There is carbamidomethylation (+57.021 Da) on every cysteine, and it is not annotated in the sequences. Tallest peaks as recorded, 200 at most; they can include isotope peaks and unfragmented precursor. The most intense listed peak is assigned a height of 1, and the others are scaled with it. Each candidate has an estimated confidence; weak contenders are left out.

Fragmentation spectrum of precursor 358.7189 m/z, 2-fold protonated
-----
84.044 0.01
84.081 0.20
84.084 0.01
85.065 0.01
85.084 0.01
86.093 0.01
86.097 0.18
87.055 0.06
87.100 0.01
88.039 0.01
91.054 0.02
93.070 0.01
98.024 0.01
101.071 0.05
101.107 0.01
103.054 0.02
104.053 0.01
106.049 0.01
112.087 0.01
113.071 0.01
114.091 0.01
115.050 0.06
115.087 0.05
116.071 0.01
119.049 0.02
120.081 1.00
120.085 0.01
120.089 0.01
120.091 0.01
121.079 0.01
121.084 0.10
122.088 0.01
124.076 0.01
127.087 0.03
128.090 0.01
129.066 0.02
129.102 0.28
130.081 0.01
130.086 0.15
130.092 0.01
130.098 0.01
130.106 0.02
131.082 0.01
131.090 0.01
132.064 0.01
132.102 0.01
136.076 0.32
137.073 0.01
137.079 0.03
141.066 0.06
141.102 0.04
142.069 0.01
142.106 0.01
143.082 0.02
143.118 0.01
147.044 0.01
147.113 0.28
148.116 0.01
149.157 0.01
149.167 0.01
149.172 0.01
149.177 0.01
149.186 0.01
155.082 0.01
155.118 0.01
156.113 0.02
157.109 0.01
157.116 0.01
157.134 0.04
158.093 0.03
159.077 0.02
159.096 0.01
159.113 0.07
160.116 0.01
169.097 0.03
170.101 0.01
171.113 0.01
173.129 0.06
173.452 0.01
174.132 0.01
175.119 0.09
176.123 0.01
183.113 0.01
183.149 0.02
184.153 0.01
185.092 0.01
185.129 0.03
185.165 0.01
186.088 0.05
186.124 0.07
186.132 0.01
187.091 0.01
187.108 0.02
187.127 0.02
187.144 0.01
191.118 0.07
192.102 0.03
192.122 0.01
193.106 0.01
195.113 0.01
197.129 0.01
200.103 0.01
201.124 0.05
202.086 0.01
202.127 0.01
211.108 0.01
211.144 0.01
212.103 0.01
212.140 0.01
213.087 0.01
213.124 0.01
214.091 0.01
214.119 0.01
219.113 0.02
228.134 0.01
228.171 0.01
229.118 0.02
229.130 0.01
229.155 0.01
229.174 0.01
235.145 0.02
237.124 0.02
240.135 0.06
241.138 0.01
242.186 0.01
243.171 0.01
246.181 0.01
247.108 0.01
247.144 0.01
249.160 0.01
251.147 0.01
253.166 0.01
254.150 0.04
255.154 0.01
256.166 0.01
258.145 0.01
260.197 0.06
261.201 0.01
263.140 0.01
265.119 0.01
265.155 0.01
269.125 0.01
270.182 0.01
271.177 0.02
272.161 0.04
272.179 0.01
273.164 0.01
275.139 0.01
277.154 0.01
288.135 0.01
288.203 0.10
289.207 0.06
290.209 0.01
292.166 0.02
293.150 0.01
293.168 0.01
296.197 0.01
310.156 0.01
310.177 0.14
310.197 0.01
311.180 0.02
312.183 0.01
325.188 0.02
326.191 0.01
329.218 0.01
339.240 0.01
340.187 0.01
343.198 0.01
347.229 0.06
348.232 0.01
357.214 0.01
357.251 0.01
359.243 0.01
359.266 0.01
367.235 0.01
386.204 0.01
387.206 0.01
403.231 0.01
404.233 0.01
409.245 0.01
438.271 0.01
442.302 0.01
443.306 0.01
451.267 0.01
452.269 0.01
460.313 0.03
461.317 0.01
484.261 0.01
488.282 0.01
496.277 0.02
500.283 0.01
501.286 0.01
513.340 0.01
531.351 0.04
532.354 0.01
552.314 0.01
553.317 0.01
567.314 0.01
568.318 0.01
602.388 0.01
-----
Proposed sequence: GGAALSIK
Estimated confidence: 99%
Modifications: none
Elemental formula: C31H57N9O10
Calculated monoisotopic mass: 715.4228 Da
Error: +0.6 ppm
Intensity explained: 32%
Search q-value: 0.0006
From protein: Signal recognition particle protein (ffh, D5RDD1)
Organism: Fusobacterium nucleatum
Observed mass: 715.423 Da
Peak labels:
ion	m/z
imm(K-NH3)	84.081
imm(K-NH3) M+1	85.084
imm(L/I)	86.097
a2	87.055
imm(L/I) M+1	87.100
imm(K)	101.107
b2	115.050
y1-H2O	129.102
y1-NH3	130.086
y1	147.113
y1 M+1	148.116
a3	158.093
a3 M+1	159.096
b3	186.088
b3 M+1	187.091
int(GAA)	200.103
y2-H2O	242.186
y2-NH3	243.171
int(ALS-H2O)	254.150
int(ALS-H2O) M+1	255.154
int(AAL)	256.166
y2	260.197
y2 M+1	261.201
int(ALS)	272.161
int(ALS) M+1	273.164
y3-H2O	329.218
int(AALS)	343.198
y3	347.229
y3 M+1	348.232
y4-H2O	442.302
y4-H2O M+1	443.306
y4	460.313
y4 M+1	461.317
y5-H2O	513.340
y5	531.351
y5 M+1	532.354
b7-H2O	552.314
b7-H2O M+1	553.317
y6	602.388

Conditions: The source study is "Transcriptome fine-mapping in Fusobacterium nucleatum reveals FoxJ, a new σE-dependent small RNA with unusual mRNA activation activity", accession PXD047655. The analysed material came from Fusobacterium nucleatum subsp. nucleatum ATCC 23726. Recorded for this sample: strain: ATCC 23726; material: cells; genome: NZ_CP028109.1. The protein sample was treated with trypsin for digestion. Acquisition details: instrument Orbitrap Fusion, fragmentation HCD.